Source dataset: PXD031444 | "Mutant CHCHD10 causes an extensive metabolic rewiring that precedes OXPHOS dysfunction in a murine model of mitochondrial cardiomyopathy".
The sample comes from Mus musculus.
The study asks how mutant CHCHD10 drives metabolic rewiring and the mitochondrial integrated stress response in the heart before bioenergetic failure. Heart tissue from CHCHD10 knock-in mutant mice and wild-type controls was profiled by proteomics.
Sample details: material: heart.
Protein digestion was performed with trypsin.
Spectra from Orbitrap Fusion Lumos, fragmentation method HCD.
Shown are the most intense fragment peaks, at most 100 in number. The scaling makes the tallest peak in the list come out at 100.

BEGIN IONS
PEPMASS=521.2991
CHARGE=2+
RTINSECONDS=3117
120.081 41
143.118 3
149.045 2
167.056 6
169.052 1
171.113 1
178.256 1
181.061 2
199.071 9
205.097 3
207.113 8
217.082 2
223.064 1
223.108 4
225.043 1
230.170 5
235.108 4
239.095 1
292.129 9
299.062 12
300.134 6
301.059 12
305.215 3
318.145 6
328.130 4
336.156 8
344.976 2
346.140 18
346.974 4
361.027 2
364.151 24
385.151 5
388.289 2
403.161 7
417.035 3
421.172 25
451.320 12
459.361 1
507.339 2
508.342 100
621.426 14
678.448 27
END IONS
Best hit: (ac)-SSFGIGK(tmtpro) (confidence 99%)
Calculated mass: 1040.5827 Da
Intensity explained: 79%
Backbone bonds with an ion: 5 of 6
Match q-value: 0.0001
From protein: Echinoderm microtubule-associated protein-like 2 (Eml2, Q7TNG5)
Position in protein: 2-8
Protein's organism: Mus musculus
Neutral mass: 1040.584 Da
Residues the ladder does not order: S1-S2
Peak annotations: 508.342 y(2), 120.081 immonium F, 678.448 y(4), 421.172 b(4), 364.151 b(3), 346.140 b(3)-H2O, 621.426 y(3), 451.320 y(1), 292.129 internal SFG, 199.071 b(2)-H2O, 207.113 internal SF-CO, 336.156 a(3), 403.161 b(4)-H2O, 235.108 internal SF, 143.118 internal GI-CO, 205.097 internal FG, 305.215 cleaved tag, 217.082 b(2), 171.113 internal GI